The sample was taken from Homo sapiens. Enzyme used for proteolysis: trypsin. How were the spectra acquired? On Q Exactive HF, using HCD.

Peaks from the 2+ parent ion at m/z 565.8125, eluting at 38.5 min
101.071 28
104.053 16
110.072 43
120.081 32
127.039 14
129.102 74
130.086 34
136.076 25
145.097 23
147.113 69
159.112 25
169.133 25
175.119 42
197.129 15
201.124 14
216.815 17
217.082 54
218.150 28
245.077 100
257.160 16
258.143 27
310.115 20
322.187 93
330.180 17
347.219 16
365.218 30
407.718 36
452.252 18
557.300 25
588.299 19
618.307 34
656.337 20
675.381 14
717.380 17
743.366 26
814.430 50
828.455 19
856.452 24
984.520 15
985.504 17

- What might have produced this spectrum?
  KEREAELGAK
Confidence: 99%
Other possibilities: -

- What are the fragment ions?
  y1 = 147.113 | y2 = 218.150 | y7 = 717.380 | b2 = 258.143 | b6 = 743.366 | b7 = 856.452 | b9 = 984.520 | y1-H2O = 129.102 | y1-NH3 = 130.086 | y2-NH3 = 201.124 | y3-H2O = 257.160 | y9-NH3 = 985.504 | a7 = 828.455 | parent-NH3++ = 557.300